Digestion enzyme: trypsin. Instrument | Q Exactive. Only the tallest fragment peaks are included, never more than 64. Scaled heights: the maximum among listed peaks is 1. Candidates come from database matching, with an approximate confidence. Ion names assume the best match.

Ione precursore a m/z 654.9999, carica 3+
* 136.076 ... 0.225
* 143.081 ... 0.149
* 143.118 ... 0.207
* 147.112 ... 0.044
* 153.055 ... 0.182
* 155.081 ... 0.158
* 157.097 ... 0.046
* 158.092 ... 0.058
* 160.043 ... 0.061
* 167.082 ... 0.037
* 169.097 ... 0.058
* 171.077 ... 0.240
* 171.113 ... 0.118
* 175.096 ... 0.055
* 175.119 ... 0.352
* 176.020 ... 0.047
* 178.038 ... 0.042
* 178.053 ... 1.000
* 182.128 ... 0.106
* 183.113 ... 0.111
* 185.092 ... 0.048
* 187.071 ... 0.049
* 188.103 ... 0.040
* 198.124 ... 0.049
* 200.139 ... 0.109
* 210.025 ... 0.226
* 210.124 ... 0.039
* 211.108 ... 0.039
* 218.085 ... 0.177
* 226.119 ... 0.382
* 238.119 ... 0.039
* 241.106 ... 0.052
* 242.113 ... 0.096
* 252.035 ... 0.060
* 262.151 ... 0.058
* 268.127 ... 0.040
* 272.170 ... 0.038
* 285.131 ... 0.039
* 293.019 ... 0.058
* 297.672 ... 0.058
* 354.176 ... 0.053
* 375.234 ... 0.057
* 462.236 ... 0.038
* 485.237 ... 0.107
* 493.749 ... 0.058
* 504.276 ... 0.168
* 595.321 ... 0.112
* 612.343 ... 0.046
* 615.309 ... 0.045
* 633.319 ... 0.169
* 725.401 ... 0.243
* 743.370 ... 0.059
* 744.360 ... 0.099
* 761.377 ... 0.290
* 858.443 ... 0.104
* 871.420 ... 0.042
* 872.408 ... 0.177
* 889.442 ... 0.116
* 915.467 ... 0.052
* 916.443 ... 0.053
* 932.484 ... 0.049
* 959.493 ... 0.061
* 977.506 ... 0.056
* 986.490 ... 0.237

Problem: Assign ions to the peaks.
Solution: y1 +R (175.12), y2 +S (262.15), y3 +L (375.23), y4 +E (504.28), y5 +E (633.32), y6 +Q (761.38), y7 +Q (889.44), y8 +P (986.49), y8²⁺ (493.75), b5 (612.34), b8 +YTT (977.51), y1-NH3 (158.09), y5-H2O (615.31), y6-H2O (743.37), y6-NH3 (744.36), y7-H2O (871.42), y7-NH3 (872.41), y8-NH3²⁺ (485.24), b2-H2O (210.12), b2-NH3 (211.11), b5-NH3 (595.32), b5-H2O²⁺ (297.67), b7-H2O (858.44), b8-H2O (959.49), a2 (200.14), int PQQ (354.18), Y immonium (136.08)

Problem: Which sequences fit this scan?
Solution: QVIRDYTTPQQEELSR
Posterior probability: 99%